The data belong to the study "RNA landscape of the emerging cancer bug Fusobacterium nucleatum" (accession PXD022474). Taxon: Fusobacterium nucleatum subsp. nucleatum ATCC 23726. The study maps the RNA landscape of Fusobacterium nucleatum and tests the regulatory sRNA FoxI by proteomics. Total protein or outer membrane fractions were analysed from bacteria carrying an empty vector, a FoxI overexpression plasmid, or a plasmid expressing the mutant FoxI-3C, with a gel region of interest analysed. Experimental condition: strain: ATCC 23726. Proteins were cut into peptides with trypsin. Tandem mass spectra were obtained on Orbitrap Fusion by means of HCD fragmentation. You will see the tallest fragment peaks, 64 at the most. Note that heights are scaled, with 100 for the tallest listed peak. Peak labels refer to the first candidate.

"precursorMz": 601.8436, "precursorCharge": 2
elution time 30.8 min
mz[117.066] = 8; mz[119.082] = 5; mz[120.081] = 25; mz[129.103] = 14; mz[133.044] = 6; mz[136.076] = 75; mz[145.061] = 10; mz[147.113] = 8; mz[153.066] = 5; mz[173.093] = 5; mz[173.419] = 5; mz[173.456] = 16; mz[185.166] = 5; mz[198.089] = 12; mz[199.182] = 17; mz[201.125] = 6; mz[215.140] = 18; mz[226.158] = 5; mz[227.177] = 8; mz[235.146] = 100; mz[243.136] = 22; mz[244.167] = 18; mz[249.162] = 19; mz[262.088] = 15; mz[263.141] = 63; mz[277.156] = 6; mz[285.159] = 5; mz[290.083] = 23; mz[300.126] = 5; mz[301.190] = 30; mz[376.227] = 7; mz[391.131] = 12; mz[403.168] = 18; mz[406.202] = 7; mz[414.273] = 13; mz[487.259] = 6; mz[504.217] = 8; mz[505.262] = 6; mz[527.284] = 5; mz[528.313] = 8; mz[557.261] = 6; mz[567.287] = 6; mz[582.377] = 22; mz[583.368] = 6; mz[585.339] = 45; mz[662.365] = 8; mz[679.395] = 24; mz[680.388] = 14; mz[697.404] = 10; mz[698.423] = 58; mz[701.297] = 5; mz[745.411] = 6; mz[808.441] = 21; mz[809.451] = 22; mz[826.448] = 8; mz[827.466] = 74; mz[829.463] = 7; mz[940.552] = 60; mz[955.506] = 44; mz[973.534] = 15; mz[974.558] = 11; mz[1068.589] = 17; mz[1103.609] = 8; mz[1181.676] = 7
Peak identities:
  147.113 y1 +K
  244.167 y2 +P
  301.190 y3 +G
  414.273 y4 +L
  528.313 y5 +N
  585.339 y6 +G
  698.423 y7 +L
  827.466 y8 +E
  940.552 y9 +I
  1103.609 y10 +Y
  263.141 b2 +VY
  376.227 b3 +I
  505.262 b4 +E
  129.103 y1-H2O
  226.158 y2-H2O
  809.451 y8-H2O
  487.259 b4-H2O
  235.146 a2
  215.140 internal-IE-CO
  243.136 internal-IE
  249.162 internal-YI-CO
  277.156 internal-YI
  285.159 internal-LGN
  406.202 internal-YIE
  136.076 Imm-Y
Proposed sequence: VYIELGNLGPK (prob. 99%)
PTMs: none | Molecular formula: C56H91N13O16 | Calculated mass: 1201.6707 Da | Matched intensity: 60% | Organism: Fusobacterium nucleatum | Order not fixed by the main ion series: none